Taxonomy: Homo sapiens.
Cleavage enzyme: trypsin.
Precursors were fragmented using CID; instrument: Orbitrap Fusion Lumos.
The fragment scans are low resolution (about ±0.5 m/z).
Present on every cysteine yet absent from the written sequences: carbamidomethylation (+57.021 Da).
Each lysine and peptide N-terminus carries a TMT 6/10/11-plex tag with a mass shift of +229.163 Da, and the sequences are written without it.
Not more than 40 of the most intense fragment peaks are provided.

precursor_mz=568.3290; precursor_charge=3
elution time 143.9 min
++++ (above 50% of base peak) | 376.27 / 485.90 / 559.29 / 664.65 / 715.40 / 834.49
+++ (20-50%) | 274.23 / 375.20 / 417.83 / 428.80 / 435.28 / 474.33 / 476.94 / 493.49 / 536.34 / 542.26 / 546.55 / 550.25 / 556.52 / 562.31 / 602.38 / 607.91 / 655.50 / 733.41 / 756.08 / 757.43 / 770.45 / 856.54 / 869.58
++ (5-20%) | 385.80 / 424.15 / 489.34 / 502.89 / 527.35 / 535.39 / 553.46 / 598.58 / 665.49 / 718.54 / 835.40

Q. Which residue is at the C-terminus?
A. R, arginine.

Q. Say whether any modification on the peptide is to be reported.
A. The answer is no.

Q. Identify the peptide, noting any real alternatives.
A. LALADGVTMQVTVR (confident)

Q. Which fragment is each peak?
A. {"y2 +VR": 274.23, "y3 +T": 375.20, "y4 +V": 474.33, "y5 +Q": 602.38, "y6 +M": 733.41, "y7 +T": 834.49, "y7^2": 417.83, "y10^2 +DGV": 553.46, "b3 +LAL": 527.35, "b4 +A": 598.58, "b6 +DG": 770.45, "b6^2": 385.80, "b7 +V": 869.58, "b7^2": 435.28, "b8^2 +T": 485.90, "b12^2": 715.40, "b8-H2O^2": 476.94, "b13-H2O^2": 756.08, "parent-H2O^3": 562.31, "y7 isotope": 835.40}